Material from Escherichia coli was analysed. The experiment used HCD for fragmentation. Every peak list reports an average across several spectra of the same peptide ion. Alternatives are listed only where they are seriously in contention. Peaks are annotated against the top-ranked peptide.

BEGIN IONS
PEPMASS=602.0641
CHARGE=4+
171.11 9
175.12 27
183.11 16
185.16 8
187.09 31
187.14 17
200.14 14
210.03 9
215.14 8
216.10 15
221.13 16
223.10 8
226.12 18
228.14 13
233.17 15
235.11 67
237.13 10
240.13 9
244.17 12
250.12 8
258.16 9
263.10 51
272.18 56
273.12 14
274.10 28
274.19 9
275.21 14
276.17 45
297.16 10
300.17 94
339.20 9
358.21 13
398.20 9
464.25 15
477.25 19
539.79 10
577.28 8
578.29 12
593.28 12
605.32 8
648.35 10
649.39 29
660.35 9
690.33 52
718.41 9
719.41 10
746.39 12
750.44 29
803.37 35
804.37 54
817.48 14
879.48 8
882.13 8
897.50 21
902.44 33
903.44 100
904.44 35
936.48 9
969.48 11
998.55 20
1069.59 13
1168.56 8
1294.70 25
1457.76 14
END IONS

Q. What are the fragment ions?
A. 275.21 [y2], 649.39 [y6], 750.44 [y7], 897.50 [y8], 998.55 [y9], 1069.59 [y10], 1294.70 [y12], 1457.76 [y13], 879.48 [y16++], 936.48 [y17++], 274.10 [b3], 803.37 [b8-NH3]

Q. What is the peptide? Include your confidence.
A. SADFLNTAKYPQATFTSTSVKK
Estimated confidence: 0.99

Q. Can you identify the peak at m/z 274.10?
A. m/z 274.10 = b3; the first 3 residues (SAD), charge 1+.

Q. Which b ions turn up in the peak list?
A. b3.

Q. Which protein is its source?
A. Protein YceI (yceI, P0A8X2), residues 93 to 114.